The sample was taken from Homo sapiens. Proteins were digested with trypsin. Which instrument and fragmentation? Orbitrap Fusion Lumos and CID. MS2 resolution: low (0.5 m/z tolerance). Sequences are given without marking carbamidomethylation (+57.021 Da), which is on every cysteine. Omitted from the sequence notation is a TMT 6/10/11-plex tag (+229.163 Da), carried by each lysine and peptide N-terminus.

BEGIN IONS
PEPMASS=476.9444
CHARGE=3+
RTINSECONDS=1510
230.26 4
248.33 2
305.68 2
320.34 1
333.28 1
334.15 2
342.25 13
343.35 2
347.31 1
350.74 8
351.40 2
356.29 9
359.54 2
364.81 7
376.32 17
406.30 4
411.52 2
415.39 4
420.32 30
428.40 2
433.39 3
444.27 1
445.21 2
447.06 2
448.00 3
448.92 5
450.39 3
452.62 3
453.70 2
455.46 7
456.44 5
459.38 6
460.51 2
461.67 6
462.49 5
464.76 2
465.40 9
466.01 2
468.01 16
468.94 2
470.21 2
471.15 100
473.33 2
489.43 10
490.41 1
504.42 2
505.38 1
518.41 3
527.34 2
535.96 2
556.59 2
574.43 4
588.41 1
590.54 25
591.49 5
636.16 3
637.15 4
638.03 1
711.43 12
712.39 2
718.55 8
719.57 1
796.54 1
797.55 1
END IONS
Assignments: 420.32 b5^2, 590.54 y3, 376.32 y1, 711.43 b4, 489.43 y2, 356.29 b4^2, 350.74 y4-H2O^2, 718.55 y4, 591.49 y3 M+1, 574.43 b3, 428.40 y5^2, 535.96 y7^2, 712.39 b4 M+1, 490.41 y2 M+1, 719.57 y4 M+1
ID: ENTHQTLK (0.99)
Chemical formula: C56[13C]8H107N15[15N]2O19; Theoretical neutral mass: 1427.8138 Da; Error: -1.7 ppm; Bond coverage: 6 of 7; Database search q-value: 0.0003; Source protein: MICOS complex subunit MIC19 (CHCHD3, Q9NX63); Neutral mass: 1427.811 Da